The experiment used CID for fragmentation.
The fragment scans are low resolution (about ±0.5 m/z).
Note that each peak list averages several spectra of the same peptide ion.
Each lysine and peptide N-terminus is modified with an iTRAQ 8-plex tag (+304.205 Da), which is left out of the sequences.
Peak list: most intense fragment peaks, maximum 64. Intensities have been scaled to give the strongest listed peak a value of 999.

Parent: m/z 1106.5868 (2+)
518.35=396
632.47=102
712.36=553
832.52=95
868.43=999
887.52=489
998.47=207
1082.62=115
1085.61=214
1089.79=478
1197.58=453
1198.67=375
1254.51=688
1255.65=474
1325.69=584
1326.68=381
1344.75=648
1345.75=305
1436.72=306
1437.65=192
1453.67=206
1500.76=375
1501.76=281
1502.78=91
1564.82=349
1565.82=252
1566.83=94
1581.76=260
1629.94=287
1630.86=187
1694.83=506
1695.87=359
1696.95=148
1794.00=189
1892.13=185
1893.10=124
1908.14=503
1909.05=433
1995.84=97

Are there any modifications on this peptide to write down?
No, there is none to report.

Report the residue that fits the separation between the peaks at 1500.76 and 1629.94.
The difference is 129.18, which corresponds to glutamate (E), residue mass 129.04.

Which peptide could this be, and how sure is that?
NVLQQAGSLEGVEFNFR - 0.99

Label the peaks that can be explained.
mz,ion
868.43,y7
1254.51,y11
1344.75,b10
1325.69,y12
712.36,y5
1694.83,y15
887.52,b5
1255.65,y11 isotope
1197.58,y10
518.35,b2
1326.68,y12 isotope
1500.76,b12
1198.67,y10 isotope
1695.87,y15 isotope
1436.72,y13-17
1345.75,b10 isotope
1629.94,b13
1501.76,b12 isotope
1581.76,y14
1085.61,b8-17
998.47,b7-17
1453.67,y13
1437.65,y13-17 isotope
1794.00,y16
1630.86,b13 isotope

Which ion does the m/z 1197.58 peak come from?
The peak at m/z 1197.58 is y10: the last 10 residues (SLEGVEFNFR), charge 1+.

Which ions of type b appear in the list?
b2, b5, b10, b12 and b13.

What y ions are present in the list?
y5, y7, y10, y11, y12, y13, y14, y15 and y16.